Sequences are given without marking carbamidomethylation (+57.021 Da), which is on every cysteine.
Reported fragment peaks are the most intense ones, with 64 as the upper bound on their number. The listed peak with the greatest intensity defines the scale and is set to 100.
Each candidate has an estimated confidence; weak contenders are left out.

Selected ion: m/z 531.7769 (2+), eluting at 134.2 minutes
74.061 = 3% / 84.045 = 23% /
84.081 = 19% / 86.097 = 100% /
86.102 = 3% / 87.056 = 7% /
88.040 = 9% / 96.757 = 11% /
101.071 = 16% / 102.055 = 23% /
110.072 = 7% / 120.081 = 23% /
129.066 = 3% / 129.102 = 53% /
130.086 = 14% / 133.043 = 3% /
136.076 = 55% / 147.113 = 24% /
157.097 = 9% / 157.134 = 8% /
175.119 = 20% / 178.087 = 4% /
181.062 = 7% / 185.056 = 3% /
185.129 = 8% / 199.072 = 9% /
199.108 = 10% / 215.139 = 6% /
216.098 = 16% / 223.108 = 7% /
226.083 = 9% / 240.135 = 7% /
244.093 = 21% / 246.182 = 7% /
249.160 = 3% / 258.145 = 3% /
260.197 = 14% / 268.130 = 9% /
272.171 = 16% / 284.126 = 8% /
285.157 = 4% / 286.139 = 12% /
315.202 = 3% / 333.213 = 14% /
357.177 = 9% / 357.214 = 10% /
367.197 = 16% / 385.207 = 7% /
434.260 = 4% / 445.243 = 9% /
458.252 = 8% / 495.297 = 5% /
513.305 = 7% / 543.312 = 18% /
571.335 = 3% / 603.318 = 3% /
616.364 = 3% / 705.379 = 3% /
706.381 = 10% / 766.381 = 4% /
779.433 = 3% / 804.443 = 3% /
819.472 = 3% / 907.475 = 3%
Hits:
1. NELYPADLK	confident
PTMs: none
Formula: C48H75N11O16
Matched intensity: 59%
Bond coverage: 5 of 8
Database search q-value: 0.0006
Precursor neutral mass: 1061.539 Da
Peak identities: 147.113: y1 | 260.197: y2 | 543.312: y5 | 706.381: y6 | 244.093: b2 | 357.177: b3 | 129.102: y1-H2O | 130.086: y1-NH3 | 357.214: y3-H2O | 226.083: b2-H2O | 87.056: a1 | 216.098: a2 | 284.126: internal PAD | 445.243: internal LYPA | 84.045: imm(E-H2O) | 84.081: imm(K-NH3) | 86.097: imm(L/I) | 88.040: imm(D) | 102.055: imm(E) | 136.076: imm(Y)

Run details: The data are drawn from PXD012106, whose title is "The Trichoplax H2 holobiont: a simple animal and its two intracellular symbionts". Source organism: Trichoplax sp. H2. Sample conditions: material: whole animals. Cleaved with trypsin. Spectra were recorded on Q Exactive using HCD fragmentation.